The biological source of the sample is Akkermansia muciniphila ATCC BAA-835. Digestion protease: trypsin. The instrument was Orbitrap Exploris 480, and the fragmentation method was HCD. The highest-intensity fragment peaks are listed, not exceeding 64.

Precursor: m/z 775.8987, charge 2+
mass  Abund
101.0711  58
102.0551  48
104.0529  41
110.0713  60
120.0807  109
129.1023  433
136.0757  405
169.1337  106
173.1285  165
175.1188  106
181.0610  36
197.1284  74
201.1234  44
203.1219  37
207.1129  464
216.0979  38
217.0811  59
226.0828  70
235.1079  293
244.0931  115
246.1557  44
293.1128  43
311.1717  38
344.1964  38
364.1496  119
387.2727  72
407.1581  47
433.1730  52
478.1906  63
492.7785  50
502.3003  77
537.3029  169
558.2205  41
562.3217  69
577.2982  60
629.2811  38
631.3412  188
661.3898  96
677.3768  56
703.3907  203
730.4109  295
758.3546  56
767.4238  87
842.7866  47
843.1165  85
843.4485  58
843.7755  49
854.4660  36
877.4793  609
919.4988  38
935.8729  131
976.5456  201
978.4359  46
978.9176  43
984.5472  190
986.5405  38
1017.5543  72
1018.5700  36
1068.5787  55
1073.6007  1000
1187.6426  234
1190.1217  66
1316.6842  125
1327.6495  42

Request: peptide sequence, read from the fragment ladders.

The precursor, m/z 775.8987 with charge state 2+, has neutral mass 1549.783 Da.

The y series is read from the C-terminus and starts from water plus a proton (19.018):
y1 175.1188: +156.1010 = R
y3 387.2727: +212.1539 = maybe L/I + V; order not shown
y4 502.3003: +115.0276 = D
y5 631.3412: +129.0409 = E
y6 730.4109: +99.0697 = V
y7 877.4793: +147.0684 = F
y8 976.5456: +99.0663 = V
y9 1073.6007: +97.0551 = P
y10 1187.6426: +114.0419 = N
y11 1316.6842: +129.0416 = E
Step from the last y ion to MH+: 234.11 = maybe A + Y, or F + S, or H + P; order not shown

Take a proton (1.007) as the start and read the b series from the N-terminus:
b2 235.1079: +234.1006 = maybe A + Y, or F + S, or H + P; order not shown
b3 364.1496: +129.0417 = E
b4 478.1906: +114.0410 = N

Combined: (234.1006 Da)ENPVFVED(212.1539 Da)R. These steps give only the mass of each gap.

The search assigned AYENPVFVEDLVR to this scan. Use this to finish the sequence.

Gap 234.1006 -> AY (234.100)
Gap 212.1539 -> LV (212.152)
Calculated mass 1549.778 Da; observed 1549.783 Da.

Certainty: high
Identified fragments:
- y9, 1073.60
- y7, 877.48
- a2, 207.11
- immonium Y, 136.08
- y6, 730.41
- b2, 235.11
- y10, 1187.64
- y8, 976.55
- y5, 631.34
- y9++, 537.30
- y11, 1316.68
- b3, 364.15
- int(EN), 244.09
- immonium F, 120.08
- y1, 175.12
- int(PV-CO), 169.13
- y4, 502.30
- int(PV), 197.13
- y3, 387.27
- int(EN-H2O), 226.08
- b4, 478.19
- immonium E, 102.06
- int(YEN), 407.16
- int(YE), 293.11
- b5-NH3, 558.22
- int(PVF), 344.20
- int(NPV), 311.17
- int(EN-CO), 216.10